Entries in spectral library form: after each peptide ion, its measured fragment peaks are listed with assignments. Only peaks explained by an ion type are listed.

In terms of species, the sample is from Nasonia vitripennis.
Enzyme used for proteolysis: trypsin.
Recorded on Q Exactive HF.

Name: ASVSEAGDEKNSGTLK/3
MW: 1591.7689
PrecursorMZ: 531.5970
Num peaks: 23
129.102 44 y1-H2O
130.086 13 y1-NH3
131.081 16 a2
147.113 32 y1
159.076 23 b2
159.113 25 internal SV-CO
187.107 16 internal SV
189.086 7 internal SE-CO
201.123 31 y4-NH3++
217.082 15 internal SE
240.134 16 b3-H2O
260.196 7 y2
524.767 11 y10++
560.285 35 y11++
615.801 8 y12-H2O++
624.807 17 y12++
659.315 10 y13-H2O++
668.322 100 y13++
717.857 29 y14++
761.371 14 y15++
876.476 8 y8
1048.526 13 y10
1119.554 11 y11
Posterior probability: 99%

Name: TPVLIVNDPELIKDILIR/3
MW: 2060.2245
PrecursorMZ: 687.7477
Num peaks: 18
171.113 46 a2
175.119 51 y1
199.107 33 b2
298.175 63 b3
310.212 23 internal PVL
411.260 46 b4
514.369 24 y4
605.383 100 y10++
629.395 22 y5
719.923 28 y12++
720.428 29 b7-NH3
757.495 39 y6
769.453 64 y13++
825.994 63 y14++
870.585 28 y7
882.533 50 y15++
983.659 20 y8
1209.752 51 y10
Posterior probability: 99%

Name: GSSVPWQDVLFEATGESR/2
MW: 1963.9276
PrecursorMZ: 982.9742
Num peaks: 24
159.092 18 Imm-W
175.119 19 y1
214.082 34 b3-H2O
256.144 22 internal PW-CO
262.150 15 y2
284.138 39 internal PW
313.151 27 b4-H2O
412.196 26 internal PWQ
448.215 12 y4
527.223 31 internal PWQD
549.260 13 y5
620.298 28 y6
626.290 20 internal PWQDV
739.374 13 internal PWQDVL
749.340 26 y7
817.894 41 y14++
896.410 56 y8
1009.493 55 y9
1108.562 27 y10
1223.588 45 y11
1351.648 41 y12
1537.727 15 y13
1538.738 16 y13 M+1
1634.781 100 y14
Posterior probability: 99%